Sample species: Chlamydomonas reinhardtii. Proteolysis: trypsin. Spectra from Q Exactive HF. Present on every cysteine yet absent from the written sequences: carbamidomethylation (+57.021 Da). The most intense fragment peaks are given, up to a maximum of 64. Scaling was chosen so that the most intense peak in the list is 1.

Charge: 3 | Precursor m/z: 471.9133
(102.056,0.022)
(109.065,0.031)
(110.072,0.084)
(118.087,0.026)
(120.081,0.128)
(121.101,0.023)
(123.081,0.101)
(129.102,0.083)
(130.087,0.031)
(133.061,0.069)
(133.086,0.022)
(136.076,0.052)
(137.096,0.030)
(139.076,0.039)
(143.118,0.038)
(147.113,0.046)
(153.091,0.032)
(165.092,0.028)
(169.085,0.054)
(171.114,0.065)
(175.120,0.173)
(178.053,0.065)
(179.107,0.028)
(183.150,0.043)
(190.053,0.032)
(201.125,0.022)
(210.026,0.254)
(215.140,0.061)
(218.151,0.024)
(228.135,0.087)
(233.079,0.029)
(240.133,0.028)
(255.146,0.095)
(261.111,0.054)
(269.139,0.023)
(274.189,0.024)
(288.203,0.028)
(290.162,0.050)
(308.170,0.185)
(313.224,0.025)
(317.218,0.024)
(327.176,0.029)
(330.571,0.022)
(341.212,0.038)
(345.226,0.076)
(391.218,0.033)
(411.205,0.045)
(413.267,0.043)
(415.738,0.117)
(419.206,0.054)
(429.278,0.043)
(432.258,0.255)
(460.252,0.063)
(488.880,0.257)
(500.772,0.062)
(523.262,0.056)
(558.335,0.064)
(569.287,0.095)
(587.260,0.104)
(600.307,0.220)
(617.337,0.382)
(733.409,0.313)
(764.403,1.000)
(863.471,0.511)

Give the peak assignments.
175.120 (y1), 288.203 (y2), 432.258 (y4), 617.337 (y6), 764.403 (y7), 863.471 (y8), 500.772 (y9++), 600.307 (y6-NH3), 419.206 (b8-NH3++), 143.118 (internal-GL-CO), 171.114 (internal-GL), 201.125 (internal-SL), 308.170 (internal-GLH), 110.072 (imm(H)), 120.081 (imm(F))

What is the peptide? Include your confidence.
DQGLHVFGQGSLR
How sure: almost certain
Lower-ranked matches: none in contention

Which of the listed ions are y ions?
y1, y2, y4, y6, y7, y8 and y9.

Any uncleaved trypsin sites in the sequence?
None present.

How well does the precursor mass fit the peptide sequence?
Calculated m/z 471.9126 implies an error of +1.4 ppm.